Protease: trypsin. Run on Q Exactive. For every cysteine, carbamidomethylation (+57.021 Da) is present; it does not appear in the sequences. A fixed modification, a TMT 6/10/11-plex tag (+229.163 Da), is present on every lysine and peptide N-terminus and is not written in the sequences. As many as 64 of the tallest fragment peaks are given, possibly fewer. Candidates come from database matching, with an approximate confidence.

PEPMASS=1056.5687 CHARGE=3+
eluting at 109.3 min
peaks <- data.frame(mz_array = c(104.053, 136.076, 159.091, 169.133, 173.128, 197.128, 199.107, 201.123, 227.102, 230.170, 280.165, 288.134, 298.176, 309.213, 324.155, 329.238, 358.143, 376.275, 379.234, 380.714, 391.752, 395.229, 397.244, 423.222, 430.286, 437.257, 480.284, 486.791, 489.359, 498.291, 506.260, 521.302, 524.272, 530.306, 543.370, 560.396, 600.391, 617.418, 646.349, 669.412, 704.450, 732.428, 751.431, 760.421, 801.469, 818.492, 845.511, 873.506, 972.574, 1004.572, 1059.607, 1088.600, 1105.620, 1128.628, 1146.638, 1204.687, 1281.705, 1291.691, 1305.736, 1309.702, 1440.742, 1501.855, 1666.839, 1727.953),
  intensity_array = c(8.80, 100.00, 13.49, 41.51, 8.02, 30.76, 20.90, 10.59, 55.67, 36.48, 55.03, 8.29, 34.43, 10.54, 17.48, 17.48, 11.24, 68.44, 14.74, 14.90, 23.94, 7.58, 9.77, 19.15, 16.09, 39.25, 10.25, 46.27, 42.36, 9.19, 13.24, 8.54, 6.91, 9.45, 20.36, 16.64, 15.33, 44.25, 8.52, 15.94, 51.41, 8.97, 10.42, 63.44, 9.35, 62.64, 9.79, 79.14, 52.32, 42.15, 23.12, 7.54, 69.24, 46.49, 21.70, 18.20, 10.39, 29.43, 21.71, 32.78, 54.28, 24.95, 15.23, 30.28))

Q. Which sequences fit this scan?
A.
1. VTLGCLVSSYMPEPVTVTWNSGALK: almost certain, 99%

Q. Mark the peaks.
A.
y1+ 376.275
y2+ 489.359
y3+ 560.396
y4+ 617.418
y4++ 309.213
y5+ 704.450
y6+ 818.492
y7+ 1004.572
y8+ 1105.620
y9+ 1204.687
y10+ 1305.736
y12+ 1501.855
y12++ 751.431
y14+ 1727.953
b1+ 329.238
b2+ 430.286
b3+ 543.370
b4+ 600.391
b5+ 760.421
b6+ 873.506
b7+ 972.574
b8+ 1059.607
b9+ 1146.638
b10+ 1309.702
b11+ 1440.742
b13+ 1666.839
y6-NH3+ 801.469
y8-NH3+ 1088.600
b9-H2O+ 1128.628
b10-H2O+ 1291.691
a5+ 732.428
a6+ 845.511
a10+ 1281.705
internal PV-CO 169.133
internal VT-CO 173.128
internal PV 197.128
internal PE-CO 199.107
internal VT 201.123
internal PE 227.102
internal PVT-H2O 280.165
internal TW 288.134
internal PVT 298.176
internal PEP 324.155
internal MPE 358.143
internal PVTV 397.244
internal PEPV 423.222
internal PVTVT 498.291
internal PEPVT 524.272
Imm-M 104.053
Imm-Y 136.076
Imm-W 159.091
intact tag 230.170

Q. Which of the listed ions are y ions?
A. y1, y2, y3, y4, y5, y6, y7, y8, y9, y10, y12 and y14.